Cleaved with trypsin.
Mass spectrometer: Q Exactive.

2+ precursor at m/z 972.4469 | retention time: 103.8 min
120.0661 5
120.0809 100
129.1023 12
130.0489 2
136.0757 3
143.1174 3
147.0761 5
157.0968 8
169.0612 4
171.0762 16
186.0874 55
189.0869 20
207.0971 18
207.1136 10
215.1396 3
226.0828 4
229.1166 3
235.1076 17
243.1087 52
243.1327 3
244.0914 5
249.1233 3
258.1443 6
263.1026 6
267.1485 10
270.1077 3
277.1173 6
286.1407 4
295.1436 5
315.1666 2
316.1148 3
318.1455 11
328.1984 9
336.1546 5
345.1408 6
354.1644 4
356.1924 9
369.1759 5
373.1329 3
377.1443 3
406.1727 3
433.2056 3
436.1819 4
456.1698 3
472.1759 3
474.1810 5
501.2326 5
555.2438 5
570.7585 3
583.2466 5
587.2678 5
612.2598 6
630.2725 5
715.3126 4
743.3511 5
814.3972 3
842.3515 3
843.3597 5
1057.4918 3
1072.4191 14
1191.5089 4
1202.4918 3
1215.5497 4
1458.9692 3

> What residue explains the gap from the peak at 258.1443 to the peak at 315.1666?
Delta = 57.0223; match: glycine (G) (residue mass 57.0215).

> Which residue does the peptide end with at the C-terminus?
That is threonine (T).

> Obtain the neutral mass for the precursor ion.
In daltons, 1942.879, from (m/z − 1.00728) × 2.

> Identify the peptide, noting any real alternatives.
GVTGGEEIANETGVEFFST
Estimated probability: 99%
Other contenders: -

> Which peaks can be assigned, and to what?
120.0661 → y1
120.0809 → imm(F)
129.1023 → a2
157.0968 → b2
189.0869 → y2-18
207.0971 → y2
226.0828 → internal GGE-18
244.0914 → internal GGE
258.1443 → b3
286.1407 → internal GVE
315.1666 → b4
316.1148 → internal GEE
336.1546 → y3-18
345.1408 → internal NET
354.1644 → y3
373.1329 → internal GGEE
433.2056 → internal GVEF
501.2326 → b6
612.2598 → b7-18
630.2725 → b7
743.3511 → b8
814.3972 → b9
1057.4918 → b11
1215.5497 → b13

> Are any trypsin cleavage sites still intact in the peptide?
None present.